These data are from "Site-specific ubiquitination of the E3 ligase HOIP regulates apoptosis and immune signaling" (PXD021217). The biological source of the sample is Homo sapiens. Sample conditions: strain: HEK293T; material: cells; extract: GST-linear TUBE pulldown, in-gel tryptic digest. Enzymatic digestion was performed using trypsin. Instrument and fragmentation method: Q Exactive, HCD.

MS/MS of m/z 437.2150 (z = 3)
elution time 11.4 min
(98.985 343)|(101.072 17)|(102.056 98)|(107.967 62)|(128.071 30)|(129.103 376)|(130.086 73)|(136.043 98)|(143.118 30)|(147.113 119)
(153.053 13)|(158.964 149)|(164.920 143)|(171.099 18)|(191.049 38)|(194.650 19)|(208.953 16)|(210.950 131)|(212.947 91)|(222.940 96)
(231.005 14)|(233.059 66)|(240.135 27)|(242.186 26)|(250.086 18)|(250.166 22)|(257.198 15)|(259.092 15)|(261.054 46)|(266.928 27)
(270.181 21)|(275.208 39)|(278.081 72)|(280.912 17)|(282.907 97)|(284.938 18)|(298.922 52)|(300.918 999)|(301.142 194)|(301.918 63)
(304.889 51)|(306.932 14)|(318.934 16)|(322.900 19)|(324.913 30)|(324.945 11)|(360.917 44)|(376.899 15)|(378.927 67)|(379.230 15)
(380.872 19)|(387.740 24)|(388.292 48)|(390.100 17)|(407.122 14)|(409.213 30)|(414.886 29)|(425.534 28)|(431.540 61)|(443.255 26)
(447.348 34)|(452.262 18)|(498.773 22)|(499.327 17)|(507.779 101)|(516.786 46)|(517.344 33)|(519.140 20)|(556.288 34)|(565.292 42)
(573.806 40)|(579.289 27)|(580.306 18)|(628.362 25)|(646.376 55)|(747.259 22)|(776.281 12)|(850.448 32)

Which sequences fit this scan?
M[Dioxidation]NEEKEELKK
Estimated confidence: 90%
Not ruled out: none

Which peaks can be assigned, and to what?
immonium E (102.056), y1-H2O+ (129.103), y1-NH3+ (130.086), a1+ (136.043), y1+ (147.113), y3++ (194.650), a2+ (250.086), y4-H2O++ (250.166), y2-H2O+ (257.198), b2-NH3+ (261.054), y2+ (275.208), b2+ (278.081), y6-NH3++ (379.230), y6++ (387.740), y3+ (388.292), b3-NH3+ (390.100), b3+ (407.122), precursor-NH3+++ (431.540), y7-H2O++ (443.255), y7++ (452.262), y4-H2O+ (499.327), y8-H2O++ (507.779), y8++ (516.786), b4-NH3+ (519.140), y9-NH3++ (565.292), y9++ (573.806), y5-H2O+ (628.362), y5+ (646.376), b6-NH3+ (776.281)

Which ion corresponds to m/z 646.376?
At m/z 646.376: y5+, corresponding to the last 5 residues (EELKK), charge 1+.

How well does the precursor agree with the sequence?
Theoretical m/z = 437.2150, thus error = 0.0 ppm.

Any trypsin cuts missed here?
The count is 2, after K5 and K9.

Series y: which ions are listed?
y1, y2, y3, y5, y6, y7, y8 and y9.